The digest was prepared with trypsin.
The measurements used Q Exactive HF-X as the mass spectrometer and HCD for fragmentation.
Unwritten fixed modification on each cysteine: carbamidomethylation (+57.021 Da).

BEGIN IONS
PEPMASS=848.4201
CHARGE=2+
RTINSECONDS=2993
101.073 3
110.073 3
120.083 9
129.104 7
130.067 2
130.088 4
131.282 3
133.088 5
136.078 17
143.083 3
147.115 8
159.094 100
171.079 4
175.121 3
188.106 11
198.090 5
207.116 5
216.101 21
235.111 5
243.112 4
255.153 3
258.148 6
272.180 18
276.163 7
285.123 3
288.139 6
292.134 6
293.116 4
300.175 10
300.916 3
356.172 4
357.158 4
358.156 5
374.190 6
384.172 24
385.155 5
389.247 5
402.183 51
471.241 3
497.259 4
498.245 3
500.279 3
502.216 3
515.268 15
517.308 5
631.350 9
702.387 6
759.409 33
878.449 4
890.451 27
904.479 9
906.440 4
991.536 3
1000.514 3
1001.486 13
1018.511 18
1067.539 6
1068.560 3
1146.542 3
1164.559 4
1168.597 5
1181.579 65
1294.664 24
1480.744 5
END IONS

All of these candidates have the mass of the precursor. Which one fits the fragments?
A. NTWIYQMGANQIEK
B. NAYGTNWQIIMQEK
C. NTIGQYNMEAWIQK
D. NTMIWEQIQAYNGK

The answer is NTWIYQMGANQIEK, option A. Looking at matched b and y ions, we get 13 for A, 1 for B, 3 for C and 3 for D.

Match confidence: very high
Fragment matches:
mz,ion
159.094,W immonium
1181.579,y10+
402.183,b3+
759.409,y7+
890.451,y8+
384.172,b3-H2O+
1294.664,y11+
216.101,b2+
1018.511,y9+
272.180,internal WI-CO
136.078,Y immonium
515.268,b4+
1001.486,y9-NH3+
188.106,a2+
300.175,internal WI
631.350,y5+
147.115,y1+
129.104,y1-H2O+
374.190,a3+
702.387,y6+
288.139,internal TW
292.134,internal YQ
258.148,y2-H2O+
198.090,b2-H2O+
389.247,y3+
385.155,b3-NH3+
517.308,y4+
1480.744,y12+
1164.559,y10-NH3+
497.259,b4-H2O+
130.088,y1-NH3+
243.112,internal NQ
101.073,Q immonium
498.245,b4-NH3+
500.279,y4-NH3+